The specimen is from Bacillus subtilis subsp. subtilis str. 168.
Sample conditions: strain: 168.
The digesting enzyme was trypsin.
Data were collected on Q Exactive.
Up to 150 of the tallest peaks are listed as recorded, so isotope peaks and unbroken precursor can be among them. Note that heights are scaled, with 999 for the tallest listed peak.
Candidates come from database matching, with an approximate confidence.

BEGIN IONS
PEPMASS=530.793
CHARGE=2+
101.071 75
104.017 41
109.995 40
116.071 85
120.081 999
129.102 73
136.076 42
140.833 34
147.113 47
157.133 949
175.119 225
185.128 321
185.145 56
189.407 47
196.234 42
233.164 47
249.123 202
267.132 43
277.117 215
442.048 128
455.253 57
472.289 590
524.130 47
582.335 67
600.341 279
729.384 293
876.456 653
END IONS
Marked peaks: imm(Q) 101.071 | imm(F) 120.081 | a(2) 157.133 | y(1) 175.119 | b(2) 185.128 | int. FE-28 249.123 | int. FE 277.117 | y(4) 472.289 | y(5)-18 582.335 | y(5) 600.341 | y(6) 729.384 | y(7) 876.456
Match: ALFEQPTVR
Confidence: 99%
Runners-up: nothing close
Bond coverage: 5 of 8; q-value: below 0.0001; From protein: Surfactin synthase subunit 2 (srfAB, Q04747); Location: 2062-2070; Taxon: Bacillus subtilis; Order not shown by the fragments: A1-L2, P6-V8